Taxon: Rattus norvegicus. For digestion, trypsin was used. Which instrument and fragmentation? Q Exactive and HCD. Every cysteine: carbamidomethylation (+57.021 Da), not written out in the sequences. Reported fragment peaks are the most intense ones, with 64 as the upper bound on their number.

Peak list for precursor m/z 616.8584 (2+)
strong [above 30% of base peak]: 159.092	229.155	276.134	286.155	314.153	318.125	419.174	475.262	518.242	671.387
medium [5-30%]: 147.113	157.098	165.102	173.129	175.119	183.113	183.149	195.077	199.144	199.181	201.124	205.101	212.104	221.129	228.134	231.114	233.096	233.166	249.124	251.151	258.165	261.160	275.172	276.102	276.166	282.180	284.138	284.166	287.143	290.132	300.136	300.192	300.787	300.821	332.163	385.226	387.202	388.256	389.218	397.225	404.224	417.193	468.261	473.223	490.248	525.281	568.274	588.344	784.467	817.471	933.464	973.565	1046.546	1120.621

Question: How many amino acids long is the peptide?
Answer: Number of residues: 10.

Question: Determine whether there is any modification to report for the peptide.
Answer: No, none to report.

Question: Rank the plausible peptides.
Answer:
  ISTFIPWIQK, 0.99

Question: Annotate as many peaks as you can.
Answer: 159.092 is Imm-W, 671.387 is y5, 201.124 is b2, 784.467 is y6, 173.129 is a2, 183.113 is b2-H2O, 397.225 is internal IPW, 388.256 is y3, 275.172 is y2, 147.113 is y1, 525.281 is internal PWIQ

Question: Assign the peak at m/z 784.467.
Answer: It is y6 at m/z 784.467: the last 6 residues (IPWIQK), charge 1+.